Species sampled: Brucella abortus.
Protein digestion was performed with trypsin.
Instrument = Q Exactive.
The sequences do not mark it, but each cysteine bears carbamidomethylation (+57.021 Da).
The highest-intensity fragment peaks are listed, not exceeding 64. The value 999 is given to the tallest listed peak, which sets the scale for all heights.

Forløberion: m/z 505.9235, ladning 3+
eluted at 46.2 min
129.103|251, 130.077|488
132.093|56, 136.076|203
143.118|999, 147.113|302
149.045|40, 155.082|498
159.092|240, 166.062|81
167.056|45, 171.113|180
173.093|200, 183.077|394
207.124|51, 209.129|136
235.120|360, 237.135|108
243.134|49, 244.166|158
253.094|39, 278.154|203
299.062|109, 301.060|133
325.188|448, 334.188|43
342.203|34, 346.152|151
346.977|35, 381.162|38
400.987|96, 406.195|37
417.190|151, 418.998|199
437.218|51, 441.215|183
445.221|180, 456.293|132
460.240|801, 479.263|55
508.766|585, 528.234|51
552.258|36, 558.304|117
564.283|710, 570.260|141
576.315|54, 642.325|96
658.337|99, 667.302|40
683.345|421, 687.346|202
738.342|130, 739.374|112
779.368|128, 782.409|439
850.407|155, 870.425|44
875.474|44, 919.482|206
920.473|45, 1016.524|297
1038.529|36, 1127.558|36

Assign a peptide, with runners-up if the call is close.
EAGIEPHVIEYMK
Match confidence: secure, 99%

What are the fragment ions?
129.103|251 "y1-H2O", 130.077|488 "?"
132.093|56 "?", 136.076|203 "imm(Y)"
143.118|999 "int(GI-CO)", 147.113|302 "y1"
149.045|40 "?", 155.082|498 "?"
159.092|240 "?", 166.062|81 "?"
167.056|45 "?", 171.113|180 "int(GI)"
173.093|200 "a2", 183.077|394 "b2-H2O"
207.124|51 "int(PH-CO)", 209.129|136 "?"
235.120|360 "int(PH)", 237.135|108 "int(HV)"
243.134|49 "int(IE)", 244.166|158 "?"
253.094|39 "?", 278.154|203 "y2"
299.062|109 "?", 301.060|133 "?"
325.188|448 "?", 334.188|43 "int(PHV)"
342.203|34 "int(VIE)", 346.152|151 "?"
346.977|35 "?", 381.162|38 "?"
400.987|96 "?", 406.195|37 "int(IEY)"
417.190|151 "?", 418.998|199 "?"
437.218|51 "?", 441.215|183 "y3"
445.221|180 "?", 456.293|132 "?"
460.240|801 "y7++", 479.263|55 "int(HVIE)"
508.766|585 "y8++", 528.234|51 "?"
552.258|36 "?", 558.304|117 "?"
564.283|710 "y9-H2O++", 570.260|141 "y4"
576.315|54 "int(PHVIE)", 642.325|96 "?"
658.337|99 "y11++", 667.302|40 "?"
683.345|421 "y5", 687.346|202 "?"
738.342|130 "?", 739.374|112 "int(PHVIEY)"
779.368|128 "?", 782.409|439 "y6"
850.407|155 "?", 870.425|44 "?"
875.474|44 "?", 919.482|206 "?"
920.473|45 "?", 1016.524|297 "y8"
1038.529|36 "?", 1127.558|36 "y9-H2O"

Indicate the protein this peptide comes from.
Arsenate reductase (BruAb1_0995, Q57DD9), residues 23 to 35.

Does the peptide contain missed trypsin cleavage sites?
No.

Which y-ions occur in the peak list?
y1, y2, y3, y4, y5, y6, y7, y8 and y11.